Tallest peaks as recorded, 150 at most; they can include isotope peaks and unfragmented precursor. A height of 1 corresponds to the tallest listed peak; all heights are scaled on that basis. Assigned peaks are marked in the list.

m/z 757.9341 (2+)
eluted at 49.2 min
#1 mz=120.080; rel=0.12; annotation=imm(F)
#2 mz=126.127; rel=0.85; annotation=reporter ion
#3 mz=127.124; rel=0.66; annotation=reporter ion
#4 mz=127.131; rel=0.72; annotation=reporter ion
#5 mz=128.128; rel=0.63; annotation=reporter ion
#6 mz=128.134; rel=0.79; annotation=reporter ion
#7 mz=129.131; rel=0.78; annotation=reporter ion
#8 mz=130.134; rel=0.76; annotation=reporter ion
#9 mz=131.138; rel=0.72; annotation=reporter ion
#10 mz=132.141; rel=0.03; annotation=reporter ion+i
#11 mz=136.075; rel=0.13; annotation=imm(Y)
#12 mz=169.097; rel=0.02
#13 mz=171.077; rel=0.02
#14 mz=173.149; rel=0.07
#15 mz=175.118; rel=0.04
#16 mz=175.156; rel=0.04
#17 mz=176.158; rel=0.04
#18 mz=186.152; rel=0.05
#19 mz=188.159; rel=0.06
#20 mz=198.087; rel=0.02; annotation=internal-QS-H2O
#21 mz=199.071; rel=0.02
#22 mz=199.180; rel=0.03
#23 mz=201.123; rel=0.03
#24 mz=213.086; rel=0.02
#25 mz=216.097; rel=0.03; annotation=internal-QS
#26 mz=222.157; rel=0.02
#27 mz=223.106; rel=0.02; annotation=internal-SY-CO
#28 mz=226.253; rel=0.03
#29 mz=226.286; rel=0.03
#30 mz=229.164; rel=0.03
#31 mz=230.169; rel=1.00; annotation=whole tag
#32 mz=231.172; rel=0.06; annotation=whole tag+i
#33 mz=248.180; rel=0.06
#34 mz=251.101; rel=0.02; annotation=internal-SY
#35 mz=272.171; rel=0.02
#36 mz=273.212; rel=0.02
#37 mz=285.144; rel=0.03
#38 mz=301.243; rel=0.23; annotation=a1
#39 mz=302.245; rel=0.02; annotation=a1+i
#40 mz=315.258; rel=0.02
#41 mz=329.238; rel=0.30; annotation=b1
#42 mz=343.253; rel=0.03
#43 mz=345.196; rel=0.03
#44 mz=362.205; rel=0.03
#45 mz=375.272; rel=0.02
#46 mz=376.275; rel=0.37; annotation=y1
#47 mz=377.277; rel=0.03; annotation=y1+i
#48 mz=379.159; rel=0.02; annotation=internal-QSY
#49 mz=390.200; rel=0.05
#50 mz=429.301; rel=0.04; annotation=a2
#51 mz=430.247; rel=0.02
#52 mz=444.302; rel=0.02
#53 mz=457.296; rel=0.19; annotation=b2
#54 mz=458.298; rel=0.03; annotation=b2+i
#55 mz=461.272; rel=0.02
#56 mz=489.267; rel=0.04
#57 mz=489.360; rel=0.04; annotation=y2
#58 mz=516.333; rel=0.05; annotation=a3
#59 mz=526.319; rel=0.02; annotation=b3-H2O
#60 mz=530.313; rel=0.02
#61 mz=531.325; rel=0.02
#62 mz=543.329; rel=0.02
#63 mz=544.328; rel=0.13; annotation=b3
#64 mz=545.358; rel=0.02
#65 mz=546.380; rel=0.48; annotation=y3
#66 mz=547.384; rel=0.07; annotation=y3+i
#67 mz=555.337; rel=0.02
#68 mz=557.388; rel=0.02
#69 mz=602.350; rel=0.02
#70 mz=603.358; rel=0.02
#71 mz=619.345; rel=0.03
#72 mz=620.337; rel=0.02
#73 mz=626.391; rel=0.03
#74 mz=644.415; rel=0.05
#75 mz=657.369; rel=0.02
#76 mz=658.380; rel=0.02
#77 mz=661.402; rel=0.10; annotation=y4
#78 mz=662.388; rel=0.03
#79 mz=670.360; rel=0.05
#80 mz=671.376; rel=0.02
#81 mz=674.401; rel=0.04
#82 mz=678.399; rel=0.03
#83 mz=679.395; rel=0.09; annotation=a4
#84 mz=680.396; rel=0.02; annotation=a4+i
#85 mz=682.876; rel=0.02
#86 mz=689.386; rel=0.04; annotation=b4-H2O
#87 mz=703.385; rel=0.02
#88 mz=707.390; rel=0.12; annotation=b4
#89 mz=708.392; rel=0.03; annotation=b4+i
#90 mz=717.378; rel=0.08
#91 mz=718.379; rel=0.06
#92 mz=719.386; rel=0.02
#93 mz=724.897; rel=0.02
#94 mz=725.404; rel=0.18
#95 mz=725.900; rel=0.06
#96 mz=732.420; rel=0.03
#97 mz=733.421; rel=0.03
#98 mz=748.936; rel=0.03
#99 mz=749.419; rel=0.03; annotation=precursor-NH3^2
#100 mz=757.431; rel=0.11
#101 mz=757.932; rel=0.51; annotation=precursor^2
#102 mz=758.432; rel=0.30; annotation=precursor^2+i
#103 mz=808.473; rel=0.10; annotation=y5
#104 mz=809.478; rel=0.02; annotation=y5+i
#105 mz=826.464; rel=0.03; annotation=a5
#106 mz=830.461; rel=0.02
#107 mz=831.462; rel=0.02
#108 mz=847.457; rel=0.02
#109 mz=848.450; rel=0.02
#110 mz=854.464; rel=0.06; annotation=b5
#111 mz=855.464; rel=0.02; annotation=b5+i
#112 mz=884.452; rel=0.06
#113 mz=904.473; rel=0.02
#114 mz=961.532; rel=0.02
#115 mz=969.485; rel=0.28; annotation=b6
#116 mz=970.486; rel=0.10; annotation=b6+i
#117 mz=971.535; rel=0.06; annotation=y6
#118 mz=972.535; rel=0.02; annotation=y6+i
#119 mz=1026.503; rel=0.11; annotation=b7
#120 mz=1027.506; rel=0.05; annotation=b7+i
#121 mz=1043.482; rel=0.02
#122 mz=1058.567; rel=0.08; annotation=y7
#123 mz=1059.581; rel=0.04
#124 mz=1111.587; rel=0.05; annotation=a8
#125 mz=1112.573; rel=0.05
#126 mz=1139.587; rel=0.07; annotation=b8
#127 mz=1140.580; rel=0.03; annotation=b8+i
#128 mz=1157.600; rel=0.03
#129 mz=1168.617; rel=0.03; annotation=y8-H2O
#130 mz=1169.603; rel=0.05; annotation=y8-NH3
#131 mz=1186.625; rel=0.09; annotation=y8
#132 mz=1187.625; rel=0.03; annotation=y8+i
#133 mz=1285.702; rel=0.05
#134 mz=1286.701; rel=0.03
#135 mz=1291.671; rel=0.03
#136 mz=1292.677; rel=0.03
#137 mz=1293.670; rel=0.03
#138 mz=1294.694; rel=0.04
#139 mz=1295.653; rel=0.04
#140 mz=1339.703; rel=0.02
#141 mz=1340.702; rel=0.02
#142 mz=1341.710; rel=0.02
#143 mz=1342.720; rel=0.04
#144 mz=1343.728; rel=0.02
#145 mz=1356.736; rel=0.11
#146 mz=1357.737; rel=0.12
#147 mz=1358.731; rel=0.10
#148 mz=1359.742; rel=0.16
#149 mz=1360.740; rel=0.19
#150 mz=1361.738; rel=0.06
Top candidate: (+229.16)-VQSYFDGIK(+229.16)
Chance of being right: 99%
Mods: a TMT 6/10/11-plex tag on the N-terminus and a TMT 6/10/11-plex tag on K9 | Elemental formula: C65[13C]8H113N13[15N]2O19 | Precursor mass error: -0.6 ppm | Explained intensity: 77% | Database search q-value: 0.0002 | Source protein: Presenilin-associated rhomboid-like protein, mitochondrial (PARL, Q9H300) | Residues: 128-136 | Protein's organism: Homo sapiens | Observed mass: 1513.854 Da

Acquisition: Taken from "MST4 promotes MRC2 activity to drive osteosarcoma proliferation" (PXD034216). The sample comes from Homo sapiens. Conditions of this sample: strain: SaOS-2; material: osteosarcoma cells; tmt mix: MST4 overexpression and empty vector control, three replicates each. The proteins had been digested by trypsin. The instrument was Orbitrap Fusion, and the fragmentation method was HCD.